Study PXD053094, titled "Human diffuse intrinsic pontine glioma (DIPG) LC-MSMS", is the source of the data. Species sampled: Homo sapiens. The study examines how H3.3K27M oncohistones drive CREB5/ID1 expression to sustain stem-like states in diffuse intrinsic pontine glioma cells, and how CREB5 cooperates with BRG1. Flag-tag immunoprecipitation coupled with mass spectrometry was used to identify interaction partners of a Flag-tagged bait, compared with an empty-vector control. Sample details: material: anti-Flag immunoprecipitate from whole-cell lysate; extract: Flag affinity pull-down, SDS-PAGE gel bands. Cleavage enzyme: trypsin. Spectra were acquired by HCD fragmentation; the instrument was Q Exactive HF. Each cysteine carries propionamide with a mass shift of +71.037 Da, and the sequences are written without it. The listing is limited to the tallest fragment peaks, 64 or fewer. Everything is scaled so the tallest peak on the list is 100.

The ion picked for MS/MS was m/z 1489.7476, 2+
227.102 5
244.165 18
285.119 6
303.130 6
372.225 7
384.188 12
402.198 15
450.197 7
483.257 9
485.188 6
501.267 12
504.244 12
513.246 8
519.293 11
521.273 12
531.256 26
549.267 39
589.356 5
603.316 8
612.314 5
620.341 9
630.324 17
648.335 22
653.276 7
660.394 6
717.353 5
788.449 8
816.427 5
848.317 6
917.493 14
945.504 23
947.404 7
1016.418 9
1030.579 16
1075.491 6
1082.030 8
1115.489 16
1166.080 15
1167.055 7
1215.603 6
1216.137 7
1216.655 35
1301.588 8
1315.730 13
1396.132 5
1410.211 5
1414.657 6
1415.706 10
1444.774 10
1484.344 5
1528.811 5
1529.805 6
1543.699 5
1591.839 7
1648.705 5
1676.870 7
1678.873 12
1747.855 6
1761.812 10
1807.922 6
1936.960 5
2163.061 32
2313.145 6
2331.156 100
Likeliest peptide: VFSGSAVPAPEEESFEVWLEQATEIVK
Estimated confidence: high
Modifications: none; Theoretical neutral mass: 2977.4597 Da; Intensity explained: 60%; Bond coverage: 15 of 26; Protein's organism: Homo sapiens; Stretches of unproven order: V1-A6, P8-A9, P10-E11, T23-K27
Identified fragments: [(589.356, "y(5)"), (660.394, "y(6)"), (788.449, "y(7)"), (917.493, "y(8)"), (1030.579, "y(9)"), (1216.655, "y(10)"), (1315.730, "y(11)"), (1444.774, "y(12)"), (1591.839, "y(13)"), (1678.873, "y(14)"), (1807.922, "y(15)"), (1936.960, "y(16)"), (2163.061, "y(18)"), (1082.030, "y(18)^2"), (2331.156, "y(20)"), (1166.080, "y(20)^2"), (1215.603, "y(21)^2"), (549.267, "b(6)"), (648.335, "b(7)"), (816.427, "b(9)"), (2313.145, "y(20)-H2O"), (531.256, "b(6)-H2O"), (630.324, "b(7)-H2O"), (521.273, "a(6)"), (620.341, "a(7)"), (227.102, "internal PE"), (303.130, "internal SGSA"), (485.188, "internal PEEE"), (653.276, "internal PAPEEE")]